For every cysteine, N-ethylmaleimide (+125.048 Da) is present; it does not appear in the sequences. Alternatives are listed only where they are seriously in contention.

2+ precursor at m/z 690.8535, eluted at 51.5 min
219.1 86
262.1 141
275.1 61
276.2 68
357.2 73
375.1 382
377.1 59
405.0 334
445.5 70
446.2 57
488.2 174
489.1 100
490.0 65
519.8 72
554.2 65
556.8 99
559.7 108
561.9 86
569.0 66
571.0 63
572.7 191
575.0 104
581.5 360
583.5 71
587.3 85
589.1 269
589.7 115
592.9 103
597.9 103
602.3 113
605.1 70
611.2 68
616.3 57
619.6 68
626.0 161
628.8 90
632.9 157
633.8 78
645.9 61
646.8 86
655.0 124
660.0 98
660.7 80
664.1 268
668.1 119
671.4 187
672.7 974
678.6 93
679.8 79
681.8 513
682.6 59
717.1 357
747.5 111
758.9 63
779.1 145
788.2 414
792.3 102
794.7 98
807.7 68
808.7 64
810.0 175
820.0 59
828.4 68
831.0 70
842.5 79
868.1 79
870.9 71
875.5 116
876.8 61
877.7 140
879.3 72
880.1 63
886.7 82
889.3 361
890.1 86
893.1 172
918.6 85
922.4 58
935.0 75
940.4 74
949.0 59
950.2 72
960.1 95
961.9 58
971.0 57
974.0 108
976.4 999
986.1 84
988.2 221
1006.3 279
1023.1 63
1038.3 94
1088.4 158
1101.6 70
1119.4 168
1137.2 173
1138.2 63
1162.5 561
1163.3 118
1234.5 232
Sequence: AFGESTAQTLLDK
Reliability: very strong
Monoisotopic mass: 1379.6933 Da
Cleavages seen: 10 of 12
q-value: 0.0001
Measured neutral mass: 1379.692 Da
Explained peaks: 262.1 y2, 375.1 y3, 488.2 y4, 589.1 y5, 717.1 y6, 788.2 y7, 889.3 y8, 976.4 y9, 1162.5 y11, 581.5 y11^2+, 405.0 b4, 664.1 b7, 792.3 b8, 893.1 b9, 1006.3 b10, 1119.4 b11, 1234.5 b12, 1088.4 y10-17, 575.0 b6-18, 377.1 a4, 681.8 parent-18^2+, 890.1 y8 13C, 1163.3 y11 13C

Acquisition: Protease: trypsin. Fragmentation by CID; spectra measured on Orbitrap Fusion Lumos. Fragment m/z values are accurate only to about 0.5.